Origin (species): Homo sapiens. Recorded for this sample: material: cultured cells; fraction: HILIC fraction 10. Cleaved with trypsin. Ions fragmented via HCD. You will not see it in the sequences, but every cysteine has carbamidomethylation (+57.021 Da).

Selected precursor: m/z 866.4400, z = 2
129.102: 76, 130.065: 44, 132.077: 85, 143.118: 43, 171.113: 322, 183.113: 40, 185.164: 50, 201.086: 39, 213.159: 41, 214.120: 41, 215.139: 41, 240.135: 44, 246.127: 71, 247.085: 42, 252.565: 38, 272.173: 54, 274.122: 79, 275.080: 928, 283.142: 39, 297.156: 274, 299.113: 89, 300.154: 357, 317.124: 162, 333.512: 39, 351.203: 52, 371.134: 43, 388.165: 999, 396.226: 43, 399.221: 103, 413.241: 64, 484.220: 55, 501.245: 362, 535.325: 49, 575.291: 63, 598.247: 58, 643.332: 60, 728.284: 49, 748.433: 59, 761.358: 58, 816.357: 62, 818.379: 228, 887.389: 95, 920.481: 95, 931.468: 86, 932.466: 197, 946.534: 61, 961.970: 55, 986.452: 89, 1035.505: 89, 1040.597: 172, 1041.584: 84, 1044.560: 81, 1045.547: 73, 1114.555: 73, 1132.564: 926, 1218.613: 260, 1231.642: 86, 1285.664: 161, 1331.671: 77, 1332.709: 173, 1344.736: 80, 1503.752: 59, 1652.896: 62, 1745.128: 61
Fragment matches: 535.33 y5, 748.43 y7 +NV, 920.48 y9 +GD, 1035.51 y10 +N[Deamidated], 1132.56 y11 +P, 1231.64 y12 +V, 1344.74 y13 +I, 275.08 b2 +NC, 388.17 b3 +I, 501.25 b4 +I, 129.10 y1-H2O, 1114.56 y11-H2O, 371.13 b3-NH3, 484.22 b4-NH3, 247.09 a2, 143.12 int. AV-CO, 171.11 int. AV, 185.16 int. IV-CO, 213.16 int. IV, 214.12 int. NV, 246.13 int. CI-CO, 274.12 int. CI, 598.25 int. PN[Deamidated]GDNV
Candidates: {"NCIIVPN[Deamidated]GDNVFAAVK": "99%"}
Neutral mass: 1730.865 Da